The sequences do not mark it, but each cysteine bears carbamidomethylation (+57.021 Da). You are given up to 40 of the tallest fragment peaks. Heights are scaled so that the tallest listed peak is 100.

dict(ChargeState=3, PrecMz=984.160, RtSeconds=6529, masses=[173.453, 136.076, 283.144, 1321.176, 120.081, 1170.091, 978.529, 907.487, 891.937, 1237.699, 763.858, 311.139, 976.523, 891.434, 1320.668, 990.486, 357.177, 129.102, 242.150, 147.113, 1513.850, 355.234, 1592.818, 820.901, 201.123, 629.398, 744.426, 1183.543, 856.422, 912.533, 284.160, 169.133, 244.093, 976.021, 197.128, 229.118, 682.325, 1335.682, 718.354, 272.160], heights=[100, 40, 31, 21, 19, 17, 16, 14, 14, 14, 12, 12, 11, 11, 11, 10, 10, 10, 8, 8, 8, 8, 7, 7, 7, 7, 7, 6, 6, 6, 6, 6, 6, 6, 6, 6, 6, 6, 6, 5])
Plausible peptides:
#1 YFSTLFEDNLKGSLEDLAYDIAQAVK, 90%
PTMs: none; Monoisotopic mass: 2949.4648 Da; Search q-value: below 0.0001; Measured neutral mass: 2949.458 Da
Interpreted peaks:
  136.076 imm. Y
  283.144 a2
  1321.176 y24^2 isotope
  120.081 imm. F
  1170.091 y21^2
  978.529 y9
  907.487 y8
  311.139 b2
  1320.668 y24^2
  129.102 y1-18
  147.113 y1
  1592.818 y15
  629.398 y6
  744.426 y7
  1335.682 y12

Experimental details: Organisms in this study: Sulfurospirillum multivorans and Sulfurospirillum cavolei NBRC 109482. Proteomics of Sulfurospirillum multivorans and Sulfurospirillum cavolei to study fermentative hydrogen production. Cells were grown on pyruvate alone (fermentation) or pyruvate with fumarate as electron acceptor (respiration), and their proteomes were compared to identify the hydrogenase and enzymes involved in fermentation. Recorded for this sample: material: cells; extract: crude extract, short SDS gel cleanup. Proteins were subjected to digestion with trypsin. Measured on Orbitrap Fusion (HCD).